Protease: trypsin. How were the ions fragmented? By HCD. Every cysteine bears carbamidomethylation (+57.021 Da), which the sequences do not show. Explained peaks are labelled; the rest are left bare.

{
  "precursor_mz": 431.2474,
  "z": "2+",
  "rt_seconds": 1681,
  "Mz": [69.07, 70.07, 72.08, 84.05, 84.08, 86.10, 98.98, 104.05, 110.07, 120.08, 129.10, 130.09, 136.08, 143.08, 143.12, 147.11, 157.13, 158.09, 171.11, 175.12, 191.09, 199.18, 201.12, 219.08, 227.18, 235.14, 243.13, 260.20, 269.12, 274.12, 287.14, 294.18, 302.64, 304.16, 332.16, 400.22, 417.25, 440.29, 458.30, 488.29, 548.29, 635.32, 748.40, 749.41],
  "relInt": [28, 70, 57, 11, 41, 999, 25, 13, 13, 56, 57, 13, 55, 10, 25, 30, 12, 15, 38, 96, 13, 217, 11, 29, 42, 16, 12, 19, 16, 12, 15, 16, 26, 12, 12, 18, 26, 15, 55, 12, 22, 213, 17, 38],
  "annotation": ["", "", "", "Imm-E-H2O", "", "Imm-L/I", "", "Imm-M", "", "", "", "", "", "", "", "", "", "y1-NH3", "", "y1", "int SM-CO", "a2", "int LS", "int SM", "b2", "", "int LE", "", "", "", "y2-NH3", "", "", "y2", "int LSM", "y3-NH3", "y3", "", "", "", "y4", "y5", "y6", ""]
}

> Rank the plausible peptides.
LLSMLER
Reliability: confident
Could also be: -

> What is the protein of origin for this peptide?
Eukaryotic translation initiation factor 3 (EmuJ_000068700, A0A087VXK7), residues 197 to 203.

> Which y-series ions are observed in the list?
y1, y2, y3, y4, y5 and y6.